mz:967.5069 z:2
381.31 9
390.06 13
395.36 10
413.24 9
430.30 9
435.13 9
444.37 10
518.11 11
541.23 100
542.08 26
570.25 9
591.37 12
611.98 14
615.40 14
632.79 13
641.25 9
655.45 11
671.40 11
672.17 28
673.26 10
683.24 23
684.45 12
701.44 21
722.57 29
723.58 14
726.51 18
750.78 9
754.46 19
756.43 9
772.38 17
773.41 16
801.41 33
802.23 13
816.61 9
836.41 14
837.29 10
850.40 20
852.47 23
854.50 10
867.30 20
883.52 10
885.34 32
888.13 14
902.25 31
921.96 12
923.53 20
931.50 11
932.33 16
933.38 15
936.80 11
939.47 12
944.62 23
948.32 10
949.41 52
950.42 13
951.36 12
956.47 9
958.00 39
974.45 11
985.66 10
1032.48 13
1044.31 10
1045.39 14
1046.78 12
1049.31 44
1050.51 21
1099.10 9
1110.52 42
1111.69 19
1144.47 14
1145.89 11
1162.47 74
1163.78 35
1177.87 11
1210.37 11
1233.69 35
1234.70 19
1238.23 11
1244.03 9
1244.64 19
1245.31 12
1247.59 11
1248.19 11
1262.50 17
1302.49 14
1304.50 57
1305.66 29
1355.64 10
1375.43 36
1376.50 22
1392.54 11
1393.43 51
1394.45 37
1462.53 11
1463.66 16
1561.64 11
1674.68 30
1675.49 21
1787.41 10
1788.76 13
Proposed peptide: ITDAASAAALM(ox)TEMPAIIK
Confidence: 99%
Other contenders: none in contention
Monoisotopic mass: 1932.9900 Da
Precursor error: +4.8 ppm
Backbone bonds with an ion: 12 of 18
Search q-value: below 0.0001
Protein match: Protein YffB (yffB, P24178)
Residues: 73-91
Taxon: Escherichia coli
Peak identities: y5 = 541.23, y6 = 672.17, y7 = 801.41, y8 = 902.25, y9 = 1049.31, y10 = 1162.47, y11 = 1233.69, y12 = 1304.50, y13 = 1375.43, y14 = 1462.53, b9 = 772.38, b10 = 885.34, b11 = 1032.48, b13 = 1262.50, b14 = 1393.43, b16 = 1561.64, b17 = 1674.68, y10-H2O = 1144.47, b8-H2O = 683.24, b10-H2O = 867.30, parent-H2O++ = 958.00, y5 isotope = 542.08, y7 isotope = 802.23, y9 isotope = 1050.51, y11 isotope = 1234.70, y12 isotope = 1305.66, y13 isotope = 1376.50, b14 isotope = 1394.45, b17 isotope = 1675.49

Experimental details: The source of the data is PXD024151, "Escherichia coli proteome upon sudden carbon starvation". The sample comes from Escherichia coli. Sample details: material: cells. Protease: trypsin. Instrument used: LTQ Orbitrap Elite. Fragmentation used: CID. Fragment masses are of low resolution, good to about 0.5 m/z.